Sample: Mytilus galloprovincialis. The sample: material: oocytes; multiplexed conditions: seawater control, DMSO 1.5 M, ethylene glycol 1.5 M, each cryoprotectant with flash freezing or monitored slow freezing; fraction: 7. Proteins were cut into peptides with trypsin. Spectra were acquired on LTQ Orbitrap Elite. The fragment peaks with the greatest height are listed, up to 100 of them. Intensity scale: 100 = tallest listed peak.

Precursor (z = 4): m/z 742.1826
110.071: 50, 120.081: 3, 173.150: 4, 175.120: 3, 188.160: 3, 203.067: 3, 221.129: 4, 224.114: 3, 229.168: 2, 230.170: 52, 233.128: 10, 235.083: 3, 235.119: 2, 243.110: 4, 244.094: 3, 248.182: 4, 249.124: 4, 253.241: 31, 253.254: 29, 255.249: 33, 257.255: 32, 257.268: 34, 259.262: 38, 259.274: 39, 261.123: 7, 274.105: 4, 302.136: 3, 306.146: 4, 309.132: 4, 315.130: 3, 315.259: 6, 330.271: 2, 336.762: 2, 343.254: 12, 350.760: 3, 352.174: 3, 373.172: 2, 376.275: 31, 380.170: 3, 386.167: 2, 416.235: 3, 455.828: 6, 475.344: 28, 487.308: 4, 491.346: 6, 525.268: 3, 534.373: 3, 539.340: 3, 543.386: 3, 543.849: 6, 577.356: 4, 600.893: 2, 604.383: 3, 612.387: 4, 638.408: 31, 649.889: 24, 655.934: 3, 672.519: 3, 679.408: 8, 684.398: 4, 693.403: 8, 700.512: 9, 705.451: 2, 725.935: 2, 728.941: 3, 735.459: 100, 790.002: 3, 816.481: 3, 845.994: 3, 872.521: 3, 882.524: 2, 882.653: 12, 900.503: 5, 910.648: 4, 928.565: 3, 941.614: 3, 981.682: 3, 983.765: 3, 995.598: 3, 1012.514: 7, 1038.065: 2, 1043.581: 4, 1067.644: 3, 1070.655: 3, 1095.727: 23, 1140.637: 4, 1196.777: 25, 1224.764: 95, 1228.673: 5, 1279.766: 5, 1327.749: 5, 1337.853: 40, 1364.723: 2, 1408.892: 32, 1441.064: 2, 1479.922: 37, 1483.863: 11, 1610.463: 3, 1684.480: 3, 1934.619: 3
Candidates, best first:
1. (tmt)-IK(tmt)PLANEIAAVSDAAGNHPYVK(tmt) (99%)
PTMs: a TMT 6/10/11-plex tag on the N-terminus, a TMT 6/10/11-plex tag on K2 and a TMT 6/10/11-plex tag on K22; Theoretical neutral mass: 2964.7005 Da; Bond coverage: 16 of 21; Protein match: MICOS complex subunit MIC60 (MGAL_10B032260, A0A8B6F587); Organism: Mytilus galloprovincialis; Neutral mass: 2964.701 Da
Annotated peaks: {"immonium H": 110.071, "int(SD)": 203.067, "whole tag": 230.170, "int(PY-CO)": 233.128, "int(HP)": 235.119, "int(AGN)": 243.110, "int(NE)": 244.094, "int(PY)": 261.123, "int(SDA)": 274.105, "int(VSD)": 302.136, "int(GNH)": 309.132, "int(ANE)": 315.130, "a1": 315.259, "b1": 343.254, "b2^2": 350.760, "int(AVSD)": 373.172, "y1": 376.275, "int(AGNH)": 380.170, "b4^2": 455.828, "y2": 475.344, "b5^2": 491.346, "int(PLANE)": 525.268, "y3": 638.408, "a2": 672.519, "b2": 700.512, "y4": 735.459, "b11^2": 790.002, "y5": 872.521, "b13-NH3^2": 882.524, "a4": 882.653, "b4": 910.648, "b5": 981.682, "y7": 1043.581, "b6": 1095.727, "a7": 1196.777, "b7": 1224.764, "b8": 1337.853, "b9": 1408.892, "b10": 1479.922}